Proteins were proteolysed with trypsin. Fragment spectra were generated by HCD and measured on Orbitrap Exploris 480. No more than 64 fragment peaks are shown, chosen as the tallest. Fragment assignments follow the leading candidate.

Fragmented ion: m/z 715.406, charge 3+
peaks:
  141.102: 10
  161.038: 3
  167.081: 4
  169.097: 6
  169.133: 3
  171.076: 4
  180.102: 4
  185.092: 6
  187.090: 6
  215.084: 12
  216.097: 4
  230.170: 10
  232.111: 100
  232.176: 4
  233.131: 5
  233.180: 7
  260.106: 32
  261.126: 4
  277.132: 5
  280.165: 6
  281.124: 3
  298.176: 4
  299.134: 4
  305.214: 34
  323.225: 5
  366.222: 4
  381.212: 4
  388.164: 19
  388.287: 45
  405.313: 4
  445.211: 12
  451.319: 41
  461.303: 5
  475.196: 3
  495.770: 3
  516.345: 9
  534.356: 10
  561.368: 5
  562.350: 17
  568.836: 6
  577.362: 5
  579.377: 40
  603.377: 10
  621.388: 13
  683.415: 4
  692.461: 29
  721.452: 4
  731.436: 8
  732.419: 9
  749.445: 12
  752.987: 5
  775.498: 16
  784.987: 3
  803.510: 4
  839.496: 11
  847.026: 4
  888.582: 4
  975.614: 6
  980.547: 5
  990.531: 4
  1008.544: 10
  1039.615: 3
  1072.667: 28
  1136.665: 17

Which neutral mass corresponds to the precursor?
First m/z − 1.00728, then × 3: 2143.196 Da.

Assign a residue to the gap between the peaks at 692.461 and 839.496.
The spacing comes out at 147.035. That corresponds to methionine (M) with oxidation, residue mass 147.035.

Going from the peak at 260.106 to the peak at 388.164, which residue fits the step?
The gap amounts to 128.058; the matching residue is glutamine (Q) at residue mass 128.059.

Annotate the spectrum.
* 451.32 = y1 +K(tmtpro)
* 579.38 = y2 +Q
* 692.46 = y3 +I
* 839.50 = y4 +M(ox)
* 1039.62 = y6 +SL
* 1136.67 = y7 +P
* 568.84 = y7²⁺
* 784.99 = y8²⁺ +K(tmtpro)
* 260.11 = b2 +C(cam)V
* 388.16 = b3 +Q
* 475.20 = b4 +S
* 1008.54 = b6 +TK(tmtpro)
* 561.37 = y2-H2O
* 562.35 = y2-NH3
* 775.50 = y4-CH4SO
* 888.58 = y5-CH4SO
* 975.61 = y6-CH4SO
* 1072.67 = y7-CH4SO
* 752.99 = y8-CH4SO²⁺
* 990.53 = b6-H2O
* 495.77 = b6-H2O²⁺
* 232.11 = a2
* 980.55 = a6
* 167.08 = PS-H2O internal
* 185.09 = PS internal
* 216.10 = QS internal
* 233.13 = LM(ox)-CO internal
* 261.13 = LM(ox) internal
* 280.17 = PSL-H2O internal
* 298.18 = PSL internal
* 445.21 = PSLM(ox) internal
* 516.35 = TK(tmtpro)-H2O internal
* 534.36 = TK(tmtpro) internal
* 603.38 = STK(tmtpro)-H2O internal
* 621.39 = STK(tmtpro) internal
* 749.45 = QSTK(tmtpro) internal
* 305.21 = cleaved tag

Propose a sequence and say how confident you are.
C(cam)VQSTK(tmtpro)PSLM(ox)IQK(tmtpro)
Est. probability: 99%

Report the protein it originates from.
Apolipoprotein B-100 (APOB, P04114), residues 513 to 525.